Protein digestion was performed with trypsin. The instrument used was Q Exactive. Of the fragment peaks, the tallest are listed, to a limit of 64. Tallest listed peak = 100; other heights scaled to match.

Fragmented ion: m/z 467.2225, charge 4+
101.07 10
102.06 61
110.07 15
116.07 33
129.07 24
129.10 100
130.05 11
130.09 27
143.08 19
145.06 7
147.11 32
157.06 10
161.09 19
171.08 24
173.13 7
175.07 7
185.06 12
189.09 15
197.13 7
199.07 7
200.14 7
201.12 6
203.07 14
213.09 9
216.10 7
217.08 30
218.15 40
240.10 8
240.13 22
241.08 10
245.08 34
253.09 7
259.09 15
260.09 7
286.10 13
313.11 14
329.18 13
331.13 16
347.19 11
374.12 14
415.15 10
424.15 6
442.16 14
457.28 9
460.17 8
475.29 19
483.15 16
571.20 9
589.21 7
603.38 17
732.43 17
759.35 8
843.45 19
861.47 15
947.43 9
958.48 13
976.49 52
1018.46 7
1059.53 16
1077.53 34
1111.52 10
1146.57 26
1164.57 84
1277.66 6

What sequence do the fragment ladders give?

The precursor at m/z 467.2225, charge 4+, has a neutral mass of 1864.861 Da.

y ladder, starting at 19.018 for water plus a proton, read from the C-terminus:
y1 147.11: +128.09 = K
y2 218.15: +71.04 = A
y3 347.19: +129.04 = E
y4 475.29: +128.10 = K
y5 603.38: +128.09 = K
y6 732.43: +129.05 = E
y7 861.47: +129.04 = E
y8 976.49: +115.02 = D
y10 1164.57: +188.08 = perhaps G + M, or S + T (order unknown)
y11 1277.66: +113.09 = L/I
Whole peptide (MH+) minus the last y ion: 588.21 = residues left unassigned

The b-ion series, read from the N-terminus, with a start of 1.007 (one proton):
b? 129.07: +128.06 = perhaps Q, or A + G (order unknown)
b? 216.10: +87.03 = S
b? 331.13: +115.03 = D
b? 460.17: +129.04 = E
b? 589.21: +129.04 = E

Sequence with mass gaps: [gap 128.06]SDEEL[gap 188.08]DEEKKEAK. Each L may be isoleucine.

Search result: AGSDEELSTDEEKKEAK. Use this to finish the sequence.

128.06: AG, 128.059 by calculation
188.08: ST, 188.080 by calculation
Whole peptide: calculated 1864.854 Da, measured 1864.861.

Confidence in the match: 99%
What each peak is: 129.10 (y1-H2O) | 1164.57 (y10) | 102.06 (imm(E)) | 976.49 (y8) | 218.15 (y2) | 245.08 (internal DE) | 147.11 (y1) | 217.08 (internal TD) | 130.09 (y1-NH3) | 1146.57 (y10-H2O) | 171.08 (internal ST-H2O) | 129.07 (b2) | 475.29 (y4) | 161.09 (internal ST-CO) | 843.45 (y7-H2O) | 732.43 (y6) | 603.38 (y5) | 331.13 (b4) | 1059.53 (y9-H2O) | 189.09 (internal ST) | 861.47 (y7) | 259.09 (internal EE) | 313.11 (b4-H2O) | 442.16 (b5-H2O) | 203.07 (internal SD) | 374.12 (internal DEE) | 329.18 (y3-H2O) | 958.48 (y8-H2O) | 185.06 (internal SD-H2O) | 347.19 (y3) | 241.08 (internal EE-H2O) | 101.07 (a2) | 571.20 (b6-H2O) | 457.28 (y4-H2O) | 460.17 (b5) | 199.07 (internal TD-H2O) | 145.06 (internal GS) | 200.14 (y2-H2O) | 260.09 (internal GSD) | 589.21 (b6) | 216.10 (b3) | 175.07 (internal SD-CO) | 1277.66 (y11) | 201.12 (y2-NH3)